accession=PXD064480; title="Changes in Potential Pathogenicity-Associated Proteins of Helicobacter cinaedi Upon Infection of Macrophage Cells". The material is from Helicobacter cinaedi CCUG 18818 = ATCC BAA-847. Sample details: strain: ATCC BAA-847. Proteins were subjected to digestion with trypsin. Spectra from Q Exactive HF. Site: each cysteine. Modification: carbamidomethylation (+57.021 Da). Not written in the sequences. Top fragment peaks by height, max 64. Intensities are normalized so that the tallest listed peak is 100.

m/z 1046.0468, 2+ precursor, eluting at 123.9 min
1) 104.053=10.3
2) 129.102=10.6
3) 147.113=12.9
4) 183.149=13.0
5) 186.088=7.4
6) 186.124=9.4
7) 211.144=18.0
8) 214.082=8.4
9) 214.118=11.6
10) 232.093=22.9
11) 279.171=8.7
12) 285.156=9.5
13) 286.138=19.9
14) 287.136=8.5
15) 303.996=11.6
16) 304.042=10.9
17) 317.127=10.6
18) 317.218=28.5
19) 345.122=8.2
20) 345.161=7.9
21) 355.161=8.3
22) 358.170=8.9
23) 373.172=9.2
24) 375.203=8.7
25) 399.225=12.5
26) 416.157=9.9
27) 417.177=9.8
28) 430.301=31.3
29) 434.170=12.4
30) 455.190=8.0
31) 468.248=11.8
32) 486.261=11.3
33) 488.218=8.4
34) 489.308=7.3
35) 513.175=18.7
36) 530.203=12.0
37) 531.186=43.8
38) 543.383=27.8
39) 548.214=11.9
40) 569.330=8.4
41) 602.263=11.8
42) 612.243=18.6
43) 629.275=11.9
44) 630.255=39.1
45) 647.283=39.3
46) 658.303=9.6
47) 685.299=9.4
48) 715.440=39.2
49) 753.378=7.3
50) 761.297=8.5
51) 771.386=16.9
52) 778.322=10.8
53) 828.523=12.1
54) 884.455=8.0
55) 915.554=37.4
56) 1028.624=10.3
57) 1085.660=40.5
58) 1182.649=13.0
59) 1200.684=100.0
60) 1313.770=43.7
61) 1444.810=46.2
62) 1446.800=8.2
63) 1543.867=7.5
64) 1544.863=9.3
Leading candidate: SGSMANVMIN(deam)GISIGDIIGIK (very high, 99%)
Elemental formula: C89H155N23O30S2 | Mass error: +1.9 ppm | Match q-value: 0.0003 | Protein match: Flagellin (flaA_1, A0AAI8MLL7) | Location: 246-266 | Protein's organism: Helicobacter cinaedi
Peak assignments:
104.053  immonium M
129.102  y(1)-H2O
147.113  y(1)
186.088  int AN
186.124  int NV-CO
214.082  b(3)-H2O
214.118  int NV
232.093  b(3)
285.156  int ANV
286.138  int IN(deam)G
317.127  int MAN
317.218  y(3)
345.122  b(4)-H2O
345.161  int NVM
373.172  int N(deam)GIS
399.225  int IN(deam)GI
416.157  b(5)-H2O
417.177  int MIN(deam)G
430.301  y(4)
434.170  b(5)
530.203  b(6)-H2O
531.186  b(6)-NH3
543.383  y(5)
548.214  b(6)
629.275  b(7)-H2O
630.255  b(7)-NH3
647.283  b(7)
715.440  y(7)
761.297  b(8)-NH3
778.322  b(8)
828.523  y(8)
915.554  y(9)
1028.624  y(10)
1085.660  y(11)
1200.684  y(12)
1313.770  y(13)
1444.810  y(14)
1543.867  y(15)
1544.863  y(15) M+1